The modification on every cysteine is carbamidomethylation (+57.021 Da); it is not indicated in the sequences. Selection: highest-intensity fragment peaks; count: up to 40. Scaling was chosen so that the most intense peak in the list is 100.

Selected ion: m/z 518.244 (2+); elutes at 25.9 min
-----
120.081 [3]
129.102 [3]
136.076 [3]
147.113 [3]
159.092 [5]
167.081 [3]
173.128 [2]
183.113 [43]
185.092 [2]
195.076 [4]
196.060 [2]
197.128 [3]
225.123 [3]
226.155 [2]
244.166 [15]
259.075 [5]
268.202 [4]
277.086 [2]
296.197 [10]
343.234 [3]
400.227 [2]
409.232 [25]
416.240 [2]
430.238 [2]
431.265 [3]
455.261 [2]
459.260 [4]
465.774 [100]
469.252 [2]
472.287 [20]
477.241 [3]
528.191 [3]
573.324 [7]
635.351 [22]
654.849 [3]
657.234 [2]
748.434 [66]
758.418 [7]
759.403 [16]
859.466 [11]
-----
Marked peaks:
ion	m/z
y1 +K	147.113
y2 +P	244.166
y3 +V	343.234
y5 +TE	573.324
y6 +W	759.403
b2 +EM[Oxidation]	277.086
y1-H2O	129.102
y2-H2O	226.155
b2-H2O	259.075
Imm-W	159.092
Shortlist:
#1 EM[Oxidation]WTEVPK (confidence 90%)
Modifications: oxidation on M2
Molecular formula: C46H70N10O15S
Bond coverage: 5 of 7
Protein: Small nuclear ribonucleoprotein Sm D2 (SNRPD2, P62316)
Location: 72-79
Organism: Homo sapiens
Order not shown by the fragments: E1-M2, T4-E5

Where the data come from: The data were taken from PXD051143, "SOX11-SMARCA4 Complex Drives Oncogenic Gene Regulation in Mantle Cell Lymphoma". Material from Homo sapiens was analysed. The sample: strain: JVM2; material: nuclear protein extract; genotype: BioID2-SOX11 fusion; treatment: doxycycline 0.1 ug/mL and biotin 50 uM; time: 24 h; extract: streptavidin pull-down of biotinylated proteins. Digestion of the proteins employed trypsin. Mass spectrometer Orbitrap Fusion Lumos, fragmentation HCD.